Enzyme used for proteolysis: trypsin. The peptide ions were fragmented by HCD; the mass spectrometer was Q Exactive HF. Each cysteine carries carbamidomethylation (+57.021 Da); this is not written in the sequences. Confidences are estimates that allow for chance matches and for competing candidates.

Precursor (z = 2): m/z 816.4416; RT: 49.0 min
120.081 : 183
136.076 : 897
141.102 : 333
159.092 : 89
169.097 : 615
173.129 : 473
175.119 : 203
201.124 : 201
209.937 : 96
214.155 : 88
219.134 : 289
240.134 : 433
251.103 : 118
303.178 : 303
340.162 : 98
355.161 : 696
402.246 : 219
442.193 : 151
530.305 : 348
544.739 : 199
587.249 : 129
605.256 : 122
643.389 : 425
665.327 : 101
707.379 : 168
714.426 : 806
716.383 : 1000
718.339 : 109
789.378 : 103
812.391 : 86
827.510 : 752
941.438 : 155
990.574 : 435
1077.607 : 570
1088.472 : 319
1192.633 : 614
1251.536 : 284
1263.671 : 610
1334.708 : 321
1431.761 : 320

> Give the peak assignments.
y1 +R: 175.119
y3 +GA: 303.178
y4 +V: 402.246
y5 +Q: 530.305
y6 +L: 643.389
y7 +A: 714.426
y8 +L: 827.510
y9 +Y: 990.574
y10 +S: 1077.607
y11 +D: 1192.633
y12 +A: 1263.671
y13 +A: 1334.708
y14 +P: 1431.761
y14^2+: 716.383
b2 +SL: 201.124
y14-H2O^2+: 707.379
a2: 173.129
int PA-CO: 141.102
int PA: 169.097
int PAA: 240.134
int SY: 251.103
int PAAD: 355.161
int PAADS: 442.193
int PAADSY: 605.256
imm Y: 136.076

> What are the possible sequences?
{"SLPAADSYLALQVGAR": "99%"}

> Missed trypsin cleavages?
No site was missed.

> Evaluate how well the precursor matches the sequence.
Theoretical m/z 816.4412; mass error +0.5 ppm.

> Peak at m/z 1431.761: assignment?
That peak, m/z 1431.761, is y14: the last 14 residues (PAADSYLALQVGAR), charge 1+.